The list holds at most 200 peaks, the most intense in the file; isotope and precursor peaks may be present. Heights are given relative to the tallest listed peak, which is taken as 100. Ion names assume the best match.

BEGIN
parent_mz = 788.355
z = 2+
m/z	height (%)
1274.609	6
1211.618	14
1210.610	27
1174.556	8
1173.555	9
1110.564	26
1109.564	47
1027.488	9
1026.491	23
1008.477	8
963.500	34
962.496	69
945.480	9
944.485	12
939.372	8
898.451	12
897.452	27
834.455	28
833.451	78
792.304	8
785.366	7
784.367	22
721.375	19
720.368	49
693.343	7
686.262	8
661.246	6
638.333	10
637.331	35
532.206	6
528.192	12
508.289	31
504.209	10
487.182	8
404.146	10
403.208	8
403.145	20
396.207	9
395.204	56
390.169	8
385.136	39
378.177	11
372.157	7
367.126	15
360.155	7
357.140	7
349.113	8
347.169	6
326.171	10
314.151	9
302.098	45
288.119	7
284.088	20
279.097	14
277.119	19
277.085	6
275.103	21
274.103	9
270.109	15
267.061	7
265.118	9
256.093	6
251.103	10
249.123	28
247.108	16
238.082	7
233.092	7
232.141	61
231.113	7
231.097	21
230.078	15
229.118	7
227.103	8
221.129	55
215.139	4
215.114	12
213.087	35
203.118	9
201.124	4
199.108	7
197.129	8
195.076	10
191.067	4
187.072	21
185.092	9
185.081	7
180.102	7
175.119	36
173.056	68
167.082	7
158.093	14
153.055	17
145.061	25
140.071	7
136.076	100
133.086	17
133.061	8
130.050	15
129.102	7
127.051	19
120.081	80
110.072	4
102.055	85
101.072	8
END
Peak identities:
175.119,y1 +R
232.141,y2 +G
395.204,y3 +Y
508.289,y4 +L
637.331,y5 +E
784.367,y6 +M[Oxidation]
897.452,y7 +L
1026.491,y8 +Q[Deamidated]
1173.555,y9 +F
1274.609,y10 +T
173.056,b2 +DG
302.098,b3 +E
403.145,b4 +T
939.372,b8
158.093,y1-NH3
215.114,y2-NH3
378.177,y3-NH3
720.368,y6-CH4SO
833.451,y7-CH4SO
962.496,y8-CH4SO
1008.477,y8-H2O
1109.564,y9-CH4SO
1210.610,y10-CH4SO
284.088,b3-H2O
385.136,b4-H2O
532.206,b5-H2O
661.246,b6-H2O
145.061,a2
274.103,a3
187.072,GE internal
213.087,ET-H2O internal
221.129,TF-CO internal
231.097,ET internal
231.113,TF-H2O internal
249.123,TF internal
270.109,GET-H2O internal
277.085,M[Oxidation]E internal
277.119,FQ[Deamidated] internal
288.119,GET internal
390.169,Q[Deamidated]LM[Oxidation] internal
102.055,imm E
120.081,imm F
136.076,imm Y
396.207,y3 13C
404.146,b4 13C
638.333,y5 13C
721.375,y6-CH4SO 13C
785.366,y6 13C
834.455,y7-CH4SO 13C
898.451,y7 13C
963.500,y8-CH4SO 13C
1027.488,y8 13C
1110.564,y9-CH4SO 13C
1174.556,y9 13C
1211.618,y10-CH4SO 13C
Top candidate: DGETFQ[Deamidated]LM[Oxidation]ELYGR
Confidence in the match: 99%
Modified residues: deamidation on Q6 and oxidation on M8; Molecular formula: C68H102N16O25S; Intensity explained: 77%; Bond coverage: 11 of 12; Measured neutral mass: 1574.695 Da

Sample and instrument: The sample was prepared from Rattus norvegicus. Experimental condition: method: nanoLC-MS/MS, data-dependent acquisition, label-free. Proteins were digested with trypsin.